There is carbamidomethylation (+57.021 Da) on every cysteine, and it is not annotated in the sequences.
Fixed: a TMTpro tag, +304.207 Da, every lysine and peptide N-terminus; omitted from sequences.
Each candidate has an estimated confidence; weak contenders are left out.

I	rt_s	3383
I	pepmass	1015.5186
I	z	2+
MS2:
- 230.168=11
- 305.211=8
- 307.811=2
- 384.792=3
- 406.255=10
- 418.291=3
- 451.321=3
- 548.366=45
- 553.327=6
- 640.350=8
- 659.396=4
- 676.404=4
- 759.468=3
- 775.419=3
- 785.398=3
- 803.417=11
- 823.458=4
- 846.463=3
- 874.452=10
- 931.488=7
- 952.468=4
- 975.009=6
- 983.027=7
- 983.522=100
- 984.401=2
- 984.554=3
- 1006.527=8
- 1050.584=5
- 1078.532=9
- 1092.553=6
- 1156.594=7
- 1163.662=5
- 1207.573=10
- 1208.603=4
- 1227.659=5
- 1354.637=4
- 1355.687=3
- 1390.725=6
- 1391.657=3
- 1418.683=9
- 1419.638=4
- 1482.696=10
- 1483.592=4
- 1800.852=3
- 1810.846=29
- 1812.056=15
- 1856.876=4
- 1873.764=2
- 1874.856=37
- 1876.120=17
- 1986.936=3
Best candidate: TFSYAGFEM[Oxidation]QPK
Certainty: very high
Could also be: none close
Modified residues: oxidation on M9
Mass error: -12.3 ppm
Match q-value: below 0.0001
Fragment annotation: 305.211 -> intact tag, 406.255 -> b1, 451.321 -> y1, 548.366 -> y2, 553.327 -> b2, 640.350 -> b3, 659.396 -> y3-NH3, 775.419 -> a4, 785.398 -> b4-H2O, 803.417 -> b4, 823.458 -> y4, 846.463 -> a5, 874.452 -> b5, 931.488 -> b6, 983.522 -> prec-CH4SO²⁺, 1006.527 -> prec-H2O²⁺, 1078.532 -> b7, 1156.594 -> y7, 1207.573 -> b8, 1227.659 -> y8, 1354.637 -> b9, 1390.725 -> y9, 1418.683 -> b10-CH4SO, 1482.696 -> b10

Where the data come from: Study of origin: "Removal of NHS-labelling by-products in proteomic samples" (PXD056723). Organisms in this study: Homo sapiens and Bos taurus. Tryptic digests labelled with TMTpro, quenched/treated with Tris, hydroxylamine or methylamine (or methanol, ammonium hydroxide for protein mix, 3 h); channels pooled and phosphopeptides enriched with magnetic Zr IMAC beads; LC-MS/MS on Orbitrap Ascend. The sample: strain: Expi293; material: cell line tryptic peptides; treatment: Tris quench. Enzymatic digestion was performed using trypsin. Measured on Orbitrap Ascend (HCD).